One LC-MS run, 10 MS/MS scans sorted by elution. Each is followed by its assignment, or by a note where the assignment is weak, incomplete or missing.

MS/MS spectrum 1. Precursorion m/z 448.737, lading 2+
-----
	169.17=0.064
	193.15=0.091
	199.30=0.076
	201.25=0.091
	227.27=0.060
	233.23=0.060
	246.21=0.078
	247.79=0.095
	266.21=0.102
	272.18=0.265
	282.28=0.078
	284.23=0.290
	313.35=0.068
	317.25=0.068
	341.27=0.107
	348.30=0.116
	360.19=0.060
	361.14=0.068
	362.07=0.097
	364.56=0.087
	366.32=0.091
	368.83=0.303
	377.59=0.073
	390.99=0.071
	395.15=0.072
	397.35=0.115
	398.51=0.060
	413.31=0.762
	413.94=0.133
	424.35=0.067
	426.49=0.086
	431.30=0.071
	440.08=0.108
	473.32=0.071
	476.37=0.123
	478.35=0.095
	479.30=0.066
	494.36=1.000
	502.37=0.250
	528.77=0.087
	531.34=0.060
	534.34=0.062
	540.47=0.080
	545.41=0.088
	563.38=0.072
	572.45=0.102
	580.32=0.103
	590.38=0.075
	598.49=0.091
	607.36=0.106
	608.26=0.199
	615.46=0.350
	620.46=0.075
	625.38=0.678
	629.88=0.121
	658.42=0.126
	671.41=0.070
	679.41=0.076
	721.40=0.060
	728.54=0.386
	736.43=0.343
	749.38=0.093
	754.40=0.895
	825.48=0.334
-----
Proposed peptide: AAEMPLHK (high, 95%)
Modifications: none | Monoisotopic mass: 895.4586 Da
Annotation:
-----
	169.17=0.064 (?)
	193.15=0.091 (?)
	199.30=0.076 (?)
	201.25=0.091 (?)
	227.27=0.060 (?)
	233.23=0.060 (?)
	246.21=0.078 (?)
	247.79=0.095 (y4²⁺)
	266.21=0.102 (y2-H2O)
	272.18=0.265 (b3)
	282.28=0.078 (?)
	284.23=0.290 (y2)
	313.35=0.068 (y5²⁺)
	317.25=0.068 (?)
	341.27=0.107 (?)
	348.30=0.116 (?)
	360.19=0.060 (?)
	361.14=0.068 (?)
	362.07=0.097 (?)
	364.56=0.087 (?)
	366.32=0.091 (?)
	368.83=0.303 (?)
	377.59=0.073 (?)
	390.99=0.071 (?)
	395.15=0.072 (?)
	397.35=0.115 (y3)
	398.51=0.060 (?)
	413.31=0.762 (y7²⁺)
	413.94=0.133 (?)
	424.35=0.067 (?)
	426.49=0.086 (?)
	431.30=0.071 (?)
	440.08=0.108 (precursor-H2O²⁺)
	473.32=0.071 (?)
	476.37=0.123 (y4-H2O)
	478.35=0.095 (?)
	479.30=0.066 (?)
	494.36=1.000 (y4)
	502.37=0.250 (?)
	528.77=0.087 (?)
	531.34=0.060 (?)
	534.34=0.062 (?)
	540.47=0.080 (?)
	545.41=0.088 (?)
	563.38=0.072 (?)
	572.45=0.102 (?)
	580.32=0.103 (?)
	590.38=0.075 (?)
	598.49=0.091 (?)
	607.36=0.106 (?)
	608.26=0.199 (?)
	615.46=0.350 (?)
	620.46=0.075 (?)
	625.38=0.678 (y5)
	629.88=0.121 (?)
	658.42=0.126 (?)
	671.41=0.070 (?)
	679.41=0.076 (?)
	721.40=0.060 (?)
	728.54=0.386 (?)
	736.43=0.343 (?)
	749.38=0.093 (?)
	754.40=0.895 (y6)
	825.48=0.334 (y7)
-----

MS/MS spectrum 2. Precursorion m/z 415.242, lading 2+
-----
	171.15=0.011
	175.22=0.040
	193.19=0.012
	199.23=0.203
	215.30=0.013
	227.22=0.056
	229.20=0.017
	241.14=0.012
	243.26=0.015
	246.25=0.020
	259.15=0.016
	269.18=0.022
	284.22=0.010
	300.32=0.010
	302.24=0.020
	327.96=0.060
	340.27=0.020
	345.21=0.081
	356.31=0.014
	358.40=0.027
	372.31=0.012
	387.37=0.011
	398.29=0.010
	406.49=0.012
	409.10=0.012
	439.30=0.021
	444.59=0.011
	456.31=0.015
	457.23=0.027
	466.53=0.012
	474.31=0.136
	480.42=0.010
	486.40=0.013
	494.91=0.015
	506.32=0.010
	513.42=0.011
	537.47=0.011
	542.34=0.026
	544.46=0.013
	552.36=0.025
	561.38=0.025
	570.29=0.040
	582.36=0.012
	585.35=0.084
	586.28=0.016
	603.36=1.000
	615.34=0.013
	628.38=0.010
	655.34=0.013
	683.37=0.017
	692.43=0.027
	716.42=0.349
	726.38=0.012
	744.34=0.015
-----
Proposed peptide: IIEEVAR (high, 95%)
Modifications: none | Monoisotopic mass: 828.4705 Da
Annotation:
-----
	171.15=0.011 (?)
	175.22=0.040 (y1)
	193.19=0.012 (?)
	199.23=0.203 (a2)
	215.30=0.013 (?)
	227.22=0.056 (b2)
	229.20=0.017 (?)
	241.14=0.012 (?)
	243.26=0.015 (?)
	246.25=0.020 (?)
	259.15=0.016 (?)
	269.18=0.022 (?)
	284.22=0.010 (?)
	300.32=0.010 (?)
	302.24=0.020 (?)
	327.96=0.060 (?)
	340.27=0.020 (?)
	345.21=0.081 (y3)
	356.31=0.014 (?)
	358.40=0.027 (?)
	372.31=0.012 (?)
	387.37=0.011 (?)
	398.29=0.010 (?)
	406.49=0.012 (?)
	409.10=0.012 (?)
	439.30=0.021 (?)
	444.59=0.011 (?)
	456.31=0.015 (?)
	457.23=0.027 (?)
	466.53=0.012 (?)
	474.31=0.136 (y4)
	480.42=0.010 (?)
	486.40=0.013 (?)
	494.91=0.015 (?)
	506.32=0.010 (?)
	513.42=0.011 (?)
	537.47=0.011 (?)
	542.34=0.026 (?)
	544.46=0.013 (?)
	552.36=0.025 (?)
	561.38=0.025 (?)
	570.29=0.040 (?)
	582.36=0.012 (?)
	585.35=0.084 (y5-H2O)
	586.28=0.016 (?)
	603.36=1.000 (y5)
	615.34=0.013 (?)
	628.38=0.010 (?)
	655.34=0.013 (?)
	683.37=0.017 (?)
	692.43=0.027 (?)
	716.42=0.349 (y6)
	726.38=0.012 (?)
	744.34=0.015 (?)
-----

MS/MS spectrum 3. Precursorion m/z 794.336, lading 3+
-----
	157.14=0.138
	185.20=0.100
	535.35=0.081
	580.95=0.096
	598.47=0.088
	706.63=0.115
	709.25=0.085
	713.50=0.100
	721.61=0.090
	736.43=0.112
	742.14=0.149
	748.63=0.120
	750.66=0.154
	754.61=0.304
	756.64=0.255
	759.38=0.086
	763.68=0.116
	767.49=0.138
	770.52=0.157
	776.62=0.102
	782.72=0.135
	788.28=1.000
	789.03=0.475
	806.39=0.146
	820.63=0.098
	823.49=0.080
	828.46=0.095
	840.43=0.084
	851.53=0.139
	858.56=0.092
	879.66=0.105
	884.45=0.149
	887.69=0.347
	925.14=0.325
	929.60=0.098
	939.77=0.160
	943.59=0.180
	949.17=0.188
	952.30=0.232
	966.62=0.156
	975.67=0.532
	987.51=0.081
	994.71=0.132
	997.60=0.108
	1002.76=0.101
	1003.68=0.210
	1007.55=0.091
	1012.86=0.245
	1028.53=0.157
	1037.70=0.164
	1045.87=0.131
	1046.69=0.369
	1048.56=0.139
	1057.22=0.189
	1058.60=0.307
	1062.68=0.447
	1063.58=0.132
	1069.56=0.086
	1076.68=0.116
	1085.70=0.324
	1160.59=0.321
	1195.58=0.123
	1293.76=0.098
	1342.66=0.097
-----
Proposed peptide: unassigned

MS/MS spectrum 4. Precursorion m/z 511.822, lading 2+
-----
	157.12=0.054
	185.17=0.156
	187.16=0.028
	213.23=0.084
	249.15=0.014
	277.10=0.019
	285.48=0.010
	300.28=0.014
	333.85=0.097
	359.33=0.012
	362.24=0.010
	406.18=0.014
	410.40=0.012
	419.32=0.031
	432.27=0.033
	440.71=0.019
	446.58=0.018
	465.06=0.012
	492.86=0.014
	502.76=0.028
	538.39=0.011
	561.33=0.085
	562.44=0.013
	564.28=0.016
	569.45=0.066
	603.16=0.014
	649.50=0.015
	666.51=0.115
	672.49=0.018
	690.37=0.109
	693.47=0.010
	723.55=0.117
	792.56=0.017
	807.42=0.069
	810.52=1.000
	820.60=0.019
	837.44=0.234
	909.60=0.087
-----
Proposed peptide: IVSGPPIALR (high, 95%)
Modifications: none | Monoisotopic mass: 1021.6284 Da
Annotation:
-----
	157.12=0.054 (y1-H2O)
	185.17=0.156 (a2)
	187.16=0.028 (?)
	213.23=0.084 (b2)
	249.15=0.014 (?)
	277.10=0.019 (?)
	285.48=0.010 (?)
	300.28=0.014 (?)
	333.85=0.097 (y6²⁺)
	359.33=0.012 (y3)
	362.24=0.010 (?)
	406.18=0.014 (?)
	410.40=0.012 (?)
	419.32=0.031 (?)
	432.27=0.033 (?)
	440.71=0.019 (?)
	446.58=0.018 (?)
	465.06=0.012 (?)
	492.86=0.014 (?)
	502.76=0.028 (precursor-H2O²⁺)
	538.39=0.011 (?)
	561.33=0.085 (?)
	562.44=0.013 (?)
	564.28=0.016 (?)
	569.45=0.066 (y5)
	603.16=0.014 (?)
	649.50=0.015 (?)
	666.51=0.115 (y6)
	672.49=0.018 (?)
	690.37=0.109 (?)
	693.47=0.010 (?)
	723.55=0.117 (y7)
	792.56=0.017 (?)
	807.42=0.069 (?)
	810.52=1.000 (y8)
	820.60=0.019 (?)
	837.44=0.234 (?)
	909.60=0.087 (y9)
-----

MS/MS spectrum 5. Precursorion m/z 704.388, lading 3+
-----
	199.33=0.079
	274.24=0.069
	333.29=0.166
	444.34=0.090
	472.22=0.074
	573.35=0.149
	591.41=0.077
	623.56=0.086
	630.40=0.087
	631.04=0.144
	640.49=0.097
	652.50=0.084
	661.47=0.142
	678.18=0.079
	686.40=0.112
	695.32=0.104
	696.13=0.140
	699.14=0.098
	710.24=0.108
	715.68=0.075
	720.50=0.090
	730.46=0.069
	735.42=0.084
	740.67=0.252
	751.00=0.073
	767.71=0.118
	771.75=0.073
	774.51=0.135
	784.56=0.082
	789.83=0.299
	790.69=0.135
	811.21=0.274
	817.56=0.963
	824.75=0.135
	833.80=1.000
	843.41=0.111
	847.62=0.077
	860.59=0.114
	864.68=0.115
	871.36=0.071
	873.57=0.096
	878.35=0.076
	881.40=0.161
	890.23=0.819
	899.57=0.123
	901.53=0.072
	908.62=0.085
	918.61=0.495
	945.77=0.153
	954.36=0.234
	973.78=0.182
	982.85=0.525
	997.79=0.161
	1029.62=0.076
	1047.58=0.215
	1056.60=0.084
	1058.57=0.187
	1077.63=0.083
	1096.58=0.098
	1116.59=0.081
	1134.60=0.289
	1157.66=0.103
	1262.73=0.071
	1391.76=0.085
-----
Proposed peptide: unassigned

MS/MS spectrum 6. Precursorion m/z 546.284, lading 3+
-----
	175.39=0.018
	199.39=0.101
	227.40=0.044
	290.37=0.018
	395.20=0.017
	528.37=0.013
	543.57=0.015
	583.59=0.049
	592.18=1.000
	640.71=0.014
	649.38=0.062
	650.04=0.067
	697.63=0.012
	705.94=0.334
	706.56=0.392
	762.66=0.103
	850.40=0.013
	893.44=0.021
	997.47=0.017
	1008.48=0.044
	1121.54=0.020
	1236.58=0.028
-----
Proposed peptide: LILDPAFYEREDR (very high, 98%)
Modifications: none | Monoisotopic mass: 1635.8257 Da
Annotation:
-----
	175.39=0.018 (?)
	199.39=0.101 (a2)
	227.40=0.044 (b2)
	290.37=0.018 (y2)
	395.20=0.017 (?)
	528.37=0.013 (?)
	543.57=0.015 (?)
	583.59=0.049 (?)
	592.18=1.000 (y9²⁺)
	640.71=0.014 (?)
	649.38=0.062 (y10²⁺)
	650.04=0.067 (?)
	697.63=0.012 (?)
	705.94=0.334 (y11²⁺)
	706.56=0.392 (?)
	762.66=0.103 (y12²⁺)
	850.40=0.013 (?)
	893.44=0.021 (?)
	997.47=0.017 (?)
	1008.48=0.044 (?)
	1121.54=0.020 (?)
	1236.58=0.028 (?)
-----

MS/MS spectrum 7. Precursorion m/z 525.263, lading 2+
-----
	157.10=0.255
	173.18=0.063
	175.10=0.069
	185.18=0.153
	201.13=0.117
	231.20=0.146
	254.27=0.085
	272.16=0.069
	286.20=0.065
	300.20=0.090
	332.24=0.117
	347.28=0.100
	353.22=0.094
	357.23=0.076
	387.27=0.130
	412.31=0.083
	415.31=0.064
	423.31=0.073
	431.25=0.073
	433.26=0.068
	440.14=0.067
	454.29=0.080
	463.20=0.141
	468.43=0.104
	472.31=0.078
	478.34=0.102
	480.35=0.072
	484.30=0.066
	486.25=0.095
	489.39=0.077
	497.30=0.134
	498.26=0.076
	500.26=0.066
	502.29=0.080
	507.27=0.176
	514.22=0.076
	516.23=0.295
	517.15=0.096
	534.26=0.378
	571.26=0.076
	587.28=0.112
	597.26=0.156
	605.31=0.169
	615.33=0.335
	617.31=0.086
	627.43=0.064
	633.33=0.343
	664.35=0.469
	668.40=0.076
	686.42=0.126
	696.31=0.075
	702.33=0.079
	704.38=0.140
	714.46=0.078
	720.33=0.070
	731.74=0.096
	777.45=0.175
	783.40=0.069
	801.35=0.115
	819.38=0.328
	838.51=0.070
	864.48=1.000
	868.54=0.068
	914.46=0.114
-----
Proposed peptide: TTMEAVADLV (high, 90%)
Modifications: none | Monoisotopic mass: 1048.5111 Da
Annotation:
-----
	157.10=0.255 (?)
	173.18=0.063 (?)
	175.10=0.069 (a2)
	185.18=0.153 (b2-H2O)
	201.13=0.117 (?)
	231.20=0.146 (y2)
	254.27=0.085 (?)
	272.16=0.069 (?)
	286.20=0.065 (?)
	300.20=0.090 (?)
	332.24=0.117 (?)
	347.28=0.100 (?)
	353.22=0.094 (?)
	357.23=0.076 (?)
	387.27=0.130 (?)
	412.31=0.083 (?)
	415.31=0.064 (?)
	423.31=0.073 (?)
	431.25=0.073 (?)
	433.26=0.068 (?)
	440.14=0.067 (?)
	454.29=0.080 (?)
	463.20=0.141 (b4)
	468.43=0.104 (?)
	472.31=0.078 (?)
	478.34=0.102 (?)
	480.35=0.072 (?)
	484.30=0.066 (?)
	486.25=0.095 (?)
	489.39=0.077 (?)
	497.30=0.134 (?)
	498.26=0.076 (?)
	500.26=0.066 (?)
	502.29=0.080 (?)
	507.27=0.176 (?)
	514.22=0.076 (?)
	516.23=0.295 (?)
	517.15=0.096 (?)
	534.26=0.378 (b5)
	571.26=0.076 (?)
	587.28=0.112 (y6)
	597.26=0.156 (?)
	605.31=0.169 (a6)
	615.33=0.335 (b6-H2O)
	617.31=0.086 (?)
	627.43=0.064 (?)
	633.33=0.343 (b6)
	664.35=0.469 (?)
	668.40=0.076 (?)
	686.42=0.126 (b7-H2O)
	696.31=0.075 (?)
	702.33=0.079 (?)
	704.38=0.140 (b7)
	714.46=0.078 (?)
	720.33=0.070 (?)
	731.74=0.096 (?)
	777.45=0.175 (?)
	783.40=0.069 (?)
	801.35=0.115 (b8-H2O)
	819.38=0.328 (b8)
	838.51=0.070 (?)
	864.48=1.000 (?)
	868.54=0.068 (?)
	914.46=0.114 (b9-H2O)
-----

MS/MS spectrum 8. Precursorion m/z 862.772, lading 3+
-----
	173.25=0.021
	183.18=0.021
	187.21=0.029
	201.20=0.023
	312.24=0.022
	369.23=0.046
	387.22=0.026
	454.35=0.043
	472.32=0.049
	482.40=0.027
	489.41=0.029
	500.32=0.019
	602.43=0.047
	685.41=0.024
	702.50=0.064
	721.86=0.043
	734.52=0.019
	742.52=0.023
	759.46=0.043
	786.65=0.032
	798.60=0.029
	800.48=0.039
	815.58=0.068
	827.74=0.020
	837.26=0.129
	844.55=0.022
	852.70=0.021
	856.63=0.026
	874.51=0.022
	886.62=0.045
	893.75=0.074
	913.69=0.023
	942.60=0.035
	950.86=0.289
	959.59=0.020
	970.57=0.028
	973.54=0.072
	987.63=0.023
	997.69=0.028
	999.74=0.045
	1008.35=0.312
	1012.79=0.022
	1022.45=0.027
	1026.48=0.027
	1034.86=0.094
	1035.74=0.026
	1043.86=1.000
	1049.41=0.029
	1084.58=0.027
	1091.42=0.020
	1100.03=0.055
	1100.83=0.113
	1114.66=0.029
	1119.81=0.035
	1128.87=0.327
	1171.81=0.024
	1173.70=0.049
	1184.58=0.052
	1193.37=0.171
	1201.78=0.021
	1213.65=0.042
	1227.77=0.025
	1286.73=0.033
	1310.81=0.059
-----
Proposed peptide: no reliable match

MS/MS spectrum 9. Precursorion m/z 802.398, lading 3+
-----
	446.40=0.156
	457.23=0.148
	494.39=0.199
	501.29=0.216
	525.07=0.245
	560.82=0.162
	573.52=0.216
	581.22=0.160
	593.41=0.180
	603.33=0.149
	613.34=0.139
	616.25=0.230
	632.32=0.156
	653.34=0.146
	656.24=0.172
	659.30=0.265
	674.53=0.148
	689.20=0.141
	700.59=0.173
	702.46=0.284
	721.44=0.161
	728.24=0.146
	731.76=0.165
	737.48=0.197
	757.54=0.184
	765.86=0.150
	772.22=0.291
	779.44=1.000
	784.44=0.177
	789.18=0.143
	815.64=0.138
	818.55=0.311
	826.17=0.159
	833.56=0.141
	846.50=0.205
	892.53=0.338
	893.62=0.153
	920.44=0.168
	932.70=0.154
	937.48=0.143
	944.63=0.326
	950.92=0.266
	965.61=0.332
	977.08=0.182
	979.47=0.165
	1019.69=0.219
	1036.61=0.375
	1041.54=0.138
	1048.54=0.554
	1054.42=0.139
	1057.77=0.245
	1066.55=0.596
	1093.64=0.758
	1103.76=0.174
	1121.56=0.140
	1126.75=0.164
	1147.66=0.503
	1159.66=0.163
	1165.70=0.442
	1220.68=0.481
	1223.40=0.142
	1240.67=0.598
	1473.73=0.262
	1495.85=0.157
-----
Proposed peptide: TFVFAHDFTVFGGSLGEVFAEK (very high, 99%)
Modifications: none | Monoisotopic mass: 2404.1739 Da
Annotation:
-----
	446.40=0.156 (?)
	457.23=0.148 (?)
	494.39=0.199 (y4)
	501.29=0.216 (?)
	525.07=0.245 (?)
	560.82=0.162 (?)
	573.52=0.216 (?)
	581.22=0.160 (?)
	593.41=0.180 (y5)
	603.33=0.149 (?)
	613.34=0.139 (?)
	616.25=0.230 (?)
	632.32=0.156 (?)
	653.34=0.146 (?)
	656.24=0.172 (?)
	659.30=0.265 (?)
	674.53=0.148 (?)
	689.20=0.141 (?)
	700.59=0.173 (?)
	702.46=0.284 (?)
	721.44=0.161 (?)
	728.24=0.146 (?)
	731.76=0.165 (?)
	737.48=0.197 (?)
	757.54=0.184 (b14²⁺)
	765.86=0.150 (?)
	772.22=0.291 (?)
	779.44=1.000 (y7)
	784.44=0.177 (?)
	789.18=0.143 (?)
	815.64=0.138 (?)
	818.55=0.311 (b7)
	826.17=0.159 (?)
	833.56=0.141 (b16-H2O²⁺)
	846.50=0.205 (?)
	892.53=0.338 (y8)
	893.62=0.153 (y8 iso1)
	920.44=0.168 (y17²⁺)
	932.70=0.154 (?)
	937.48=0.143 (?)
	944.63=0.326 (?)
	950.92=0.266 (?)
	965.61=0.332 (b8)
	977.08=0.182 (?)
	979.47=0.165 (y9)
	1019.69=0.219 (?)
	1036.61=0.375 (y10)
	1041.54=0.138 (?)
	1048.54=0.554 (b9-H2O)
	1054.42=0.139 (?)
	1057.77=0.245 (?)
	1066.55=0.596 (b9)
	1093.64=0.758 (y11)
	1103.76=0.174 (?)
	1121.56=0.140 (?)
	1126.75=0.164 (?)
	1147.66=0.503 (b10-H2O)
	1159.66=0.163 (?)
	1165.70=0.442 (b10)
	1220.68=0.481 (?)
	1223.40=0.142 (?)
	1240.67=0.598 (y12)
	1473.73=0.262 (?)
	1495.85=0.157 (?)
-----

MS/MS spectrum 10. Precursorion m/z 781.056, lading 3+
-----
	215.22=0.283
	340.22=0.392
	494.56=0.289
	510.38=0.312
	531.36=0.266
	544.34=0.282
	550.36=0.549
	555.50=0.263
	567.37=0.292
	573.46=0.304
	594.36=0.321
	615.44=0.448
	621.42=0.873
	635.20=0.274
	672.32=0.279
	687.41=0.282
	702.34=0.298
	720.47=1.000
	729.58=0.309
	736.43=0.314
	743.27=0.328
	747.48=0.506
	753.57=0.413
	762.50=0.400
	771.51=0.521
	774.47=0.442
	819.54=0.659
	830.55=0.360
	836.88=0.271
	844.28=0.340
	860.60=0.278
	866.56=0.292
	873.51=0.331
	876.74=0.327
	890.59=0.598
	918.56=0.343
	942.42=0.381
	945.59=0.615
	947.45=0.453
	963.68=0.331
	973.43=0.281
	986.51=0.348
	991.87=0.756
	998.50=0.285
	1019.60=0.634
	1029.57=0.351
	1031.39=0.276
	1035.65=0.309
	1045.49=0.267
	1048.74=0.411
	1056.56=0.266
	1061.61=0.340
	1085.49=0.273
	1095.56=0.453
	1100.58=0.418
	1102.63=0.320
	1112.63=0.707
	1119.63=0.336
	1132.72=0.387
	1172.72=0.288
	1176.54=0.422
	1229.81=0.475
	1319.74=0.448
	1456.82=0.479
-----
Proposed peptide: LTAADFQMSFPLEAVVASGMAGK (high, 90%)
Modifications: none | Monoisotopic mass: 2340.1494 Da
Annotation:
-----
	215.22=0.283 (b2)
	340.22=0.392 (?)
	494.56=0.289 (?)
	510.38=0.312 (y11²⁺)
	531.36=0.266 (?)
	544.34=0.282 (?)
	550.36=0.549 (y6)
	555.50=0.263 (?)
	567.37=0.292 (?)
	573.46=0.304 (?)
	594.36=0.321 (?)
	615.44=0.448 (y13²⁺)
	621.42=0.873 (y7)
	635.20=0.274 (?)
	672.32=0.279 (?)
	687.41=0.282 (?)
	702.34=0.298 (?)
	720.47=1.000 (y8)
	729.58=0.309 (?)
	736.43=0.314 (?)
	743.27=0.328 (?)
	747.48=0.506 (b7)
	753.57=0.413 (?)
	762.50=0.400 (?)
	771.51=0.521 (?)
	774.47=0.442 (?)
	819.54=0.659 (y9)
	830.55=0.360 (?)
	836.88=0.271 (?)
	844.28=0.340 (?)
	860.60=0.278 (?)
	866.56=0.292 (?)
	873.51=0.331 (?)
	876.74=0.327 (?)
	890.59=0.598 (y10)
	918.56=0.343 (?)
	942.42=0.381 (?)
	945.59=0.615 (?)
	947.45=0.453 (?)
	963.68=0.331 (?)
	973.43=0.281 (?)
	986.51=0.348 (?)
	991.87=0.756 (?)
	998.50=0.285 (?)
	1019.60=0.634 (y11)
	1029.57=0.351 (?)
	1031.39=0.276 (?)
	1035.65=0.309 (?)
	1045.49=0.267 (?)
	1048.74=0.411 (?)
	1056.56=0.266 (?)
	1061.61=0.340 (?)
	1085.49=0.273 (?)
	1095.56=0.453 (?)
	1100.58=0.418 (?)
	1102.63=0.320 (?)
	1112.63=0.707 (b10)
	1119.63=0.336 (?)
	1132.72=0.387 (y12)
	1172.72=0.288 (?)
	1176.54=0.422 (?)
	1229.81=0.475 (y13)
	1319.74=0.448 (?)
	1456.82=0.479 (?)
-----

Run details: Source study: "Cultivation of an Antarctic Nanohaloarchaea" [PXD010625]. The sample: run type: fraction series; organism: Candidatus Nanohaloarchaeum antarcticus with Halorubrum lacusprofundi (enrichment co-culture); material: cells (whole cell protein extract); extract: SDS-PAGE gel slice, in-gel trypsin digest; fraction: gel slice below 52 kDa. Cleavage enzyme: trypsin. What were the spectra measured on? Orbitrap Fusion Lumos. Fragment tolerance: 0.5 m/z.